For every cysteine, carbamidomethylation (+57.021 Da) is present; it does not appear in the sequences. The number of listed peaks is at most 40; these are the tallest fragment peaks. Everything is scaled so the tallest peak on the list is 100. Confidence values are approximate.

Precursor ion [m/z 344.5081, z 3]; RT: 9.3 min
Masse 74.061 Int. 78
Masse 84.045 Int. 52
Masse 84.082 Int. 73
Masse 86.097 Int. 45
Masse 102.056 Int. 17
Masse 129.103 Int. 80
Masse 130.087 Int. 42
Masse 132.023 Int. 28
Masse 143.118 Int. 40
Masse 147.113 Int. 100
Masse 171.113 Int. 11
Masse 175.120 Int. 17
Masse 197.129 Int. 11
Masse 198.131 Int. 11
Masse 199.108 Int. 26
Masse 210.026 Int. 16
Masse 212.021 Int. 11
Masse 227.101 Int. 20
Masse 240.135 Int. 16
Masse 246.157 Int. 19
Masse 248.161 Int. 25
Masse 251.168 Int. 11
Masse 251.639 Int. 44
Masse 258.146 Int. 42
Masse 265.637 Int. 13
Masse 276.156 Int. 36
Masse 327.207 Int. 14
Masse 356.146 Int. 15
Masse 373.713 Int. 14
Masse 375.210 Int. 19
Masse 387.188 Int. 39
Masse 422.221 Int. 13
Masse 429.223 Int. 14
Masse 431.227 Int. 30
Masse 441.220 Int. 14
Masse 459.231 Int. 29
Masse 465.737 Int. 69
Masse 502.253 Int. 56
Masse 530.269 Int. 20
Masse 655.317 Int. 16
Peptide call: TSRNAPEEK (near certain)
Calculated mass: 1030.5043 Da
Share of listed intensity explained: 68%
Protein: Stress-associated endoplasmic reticulum protein 1 (Serp1, Q9Z1W5)
Protein positions: 27-35
Species: Mus musculus
Observed mass: 1030.502 Da
Residues the ladder does not order: R3-N4, P6-E7
Fragment assignments: {"74.061": "y1 2+", "84.045": "imm(E-H2O)", "84.082": "imm(K-NH3)", "102.056": "imm(E)", "129.103": "y1-H2O", "130.087": "y1-NH3", "147.113": "y1", "199.108": "PE-CO internal", "227.101": "PE internal", "258.146": "y2-H2O", "265.637": "b5 2+", "276.156": "y2", "356.146": "PEE internal", "387.188": "y3-H2O", "422.221": "y7 2+", "429.223": "SRNA internal", "441.220": "b4-H2O", "459.231": "b4", "465.737": "y8 2+", "502.253": "y4", "530.269": "b5"}

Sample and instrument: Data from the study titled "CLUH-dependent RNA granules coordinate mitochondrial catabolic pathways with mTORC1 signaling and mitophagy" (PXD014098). Material from Mus musculus was analysed. The study asks how the mRNA-binding protein CLUH organises mitochondrial metabolism in liver cells in response to nutrients. Label-free proteomics compared primary hepatocytes from liver-specific Cluh knockout mice and wild-type littermates, under basal glucose-rich medium and after 2 h of HBSS starvation. The sample: material: primary hepatocytes; genotype: liver-specific Cluh knockout. Proteolysis: trypsin. Which instrument and fragmentation? Q Exactive and HCD.